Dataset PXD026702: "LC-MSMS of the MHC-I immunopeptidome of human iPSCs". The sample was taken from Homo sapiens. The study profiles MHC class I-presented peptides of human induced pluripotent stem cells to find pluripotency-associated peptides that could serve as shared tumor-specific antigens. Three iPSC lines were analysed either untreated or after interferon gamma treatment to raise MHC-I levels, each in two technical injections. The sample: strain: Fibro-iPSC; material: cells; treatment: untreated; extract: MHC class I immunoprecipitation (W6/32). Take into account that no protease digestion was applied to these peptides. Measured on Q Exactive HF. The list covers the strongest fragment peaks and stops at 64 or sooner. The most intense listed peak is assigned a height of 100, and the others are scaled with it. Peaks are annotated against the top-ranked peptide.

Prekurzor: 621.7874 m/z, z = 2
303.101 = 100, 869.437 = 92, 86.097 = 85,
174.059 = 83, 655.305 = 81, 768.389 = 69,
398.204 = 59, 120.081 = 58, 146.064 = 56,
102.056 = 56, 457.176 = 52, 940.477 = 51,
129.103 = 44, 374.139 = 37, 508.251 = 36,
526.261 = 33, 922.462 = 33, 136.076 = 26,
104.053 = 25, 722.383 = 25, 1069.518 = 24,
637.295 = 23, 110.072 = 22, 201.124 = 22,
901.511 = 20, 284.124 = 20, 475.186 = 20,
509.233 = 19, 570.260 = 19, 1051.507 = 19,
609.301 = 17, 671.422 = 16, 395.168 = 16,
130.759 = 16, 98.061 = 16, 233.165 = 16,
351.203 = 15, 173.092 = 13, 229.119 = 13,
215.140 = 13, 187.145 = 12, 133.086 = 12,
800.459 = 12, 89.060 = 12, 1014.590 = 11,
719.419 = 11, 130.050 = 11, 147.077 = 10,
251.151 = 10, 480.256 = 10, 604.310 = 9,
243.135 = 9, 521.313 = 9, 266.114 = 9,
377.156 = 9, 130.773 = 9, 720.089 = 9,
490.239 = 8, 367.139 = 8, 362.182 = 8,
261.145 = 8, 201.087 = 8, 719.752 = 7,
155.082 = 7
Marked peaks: y2 +LE = 261.145, y3 +H = 398.204, y4 +Q = 526.261, y5 +E = 655.305, y6 +L = 768.389, y7 +T = 869.437, y8 +A = 940.477, y9 +E = 1069.518, b1 +(ac)-M = 174.059, b2 +E = 303.101, b3 +A = 374.139, b4 +T = 475.186, y1-18 = 130.050, y2-18 = 243.135, y4-18 = 508.251, y4-17 = 509.233, y5-18 = 637.295, y8-18 = 922.462, y9-18 = 1051.507, b4-18 = 457.176, b5-18 = 570.260, a1 = 146.064, int AT-18 = 155.082, int AT = 173.092, int TL-28 = 187.145, int EA = 201.087, int TL = 215.140, int HL = 251.151, int EQH-18 = 377.156, int EQH = 395.168, immonium L/I = 86.097, immonium E = 102.056, immonium M = 104.053, immonium H = 110.072
Peptide: (ac)-MEATLEQHLE
Confidence in the match: 99%
Molecular formula: C52H83N13O20S | Calculated monoisotopic mass: 1241.5598 Da | Mass error: +0.4 ppm | Explained intensity: 72% | Bonds covered: 8 of 9 | Organism: Homo sapiens | Measured neutral mass: 1241.560 Da | Residues the ladder does not order: L9-E10